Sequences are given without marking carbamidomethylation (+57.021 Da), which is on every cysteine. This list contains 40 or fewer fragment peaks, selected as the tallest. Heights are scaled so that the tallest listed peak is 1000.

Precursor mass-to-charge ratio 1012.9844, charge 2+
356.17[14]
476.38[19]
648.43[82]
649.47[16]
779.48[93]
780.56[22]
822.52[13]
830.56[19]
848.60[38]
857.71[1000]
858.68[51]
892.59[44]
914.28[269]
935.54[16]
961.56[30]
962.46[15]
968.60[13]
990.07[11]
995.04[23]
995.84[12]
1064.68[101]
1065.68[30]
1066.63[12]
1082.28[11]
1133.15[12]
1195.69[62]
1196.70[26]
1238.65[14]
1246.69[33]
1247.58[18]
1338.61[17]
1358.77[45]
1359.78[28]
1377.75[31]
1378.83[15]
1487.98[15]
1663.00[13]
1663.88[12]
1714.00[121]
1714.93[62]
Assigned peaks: 476.38 -> y4, 648.43 -> y6, 779.48 -> y7, 892.59 -> y8, 1064.68 -> y10, 1195.69 -> y11, 1358.77 -> y12, 1714.00 -> y15, 857.71 -> y15^2+, 914.28 -> y16^2+, 830.56 -> b7, 961.56 -> b8, 1246.69 -> b11, 1377.75 -> b12, 848.60 -> y15-H2O^2+, 780.56 -> y7 iso1, 962.46 -> b8 iso1, 1065.68 -> y10 iso1, 1196.70 -> y11 iso1, 1247.58 -> b11 iso1, 1378.83 -> b12 iso1, 1714.93 -> y15 iso1
Peptide candidates:
* VVIPEEYMGDIMGDITSR	very strong
Mods: none
Chemical formula: C87H141N21O30S2
Precursor error: -2.6 ppm
Backbone bonds with an ion: 9 of 17
Source protein: Elongation factor G (fusA, P80868)
Measured neutral mass: 2023.954 Da
Cleavage: one end was not made by the enzyme
Order not shown by the fragments: P4-E6, G9-D10, G13-D14, I15-R18

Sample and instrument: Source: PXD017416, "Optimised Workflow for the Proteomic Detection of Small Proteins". The sample was sourced from Bacillus subtilis subsp. subtilis str. 168. Digest: trypsin. Dissociation method: CID. Fragments were measured at unit resolution, so match them within 0.5 m/z.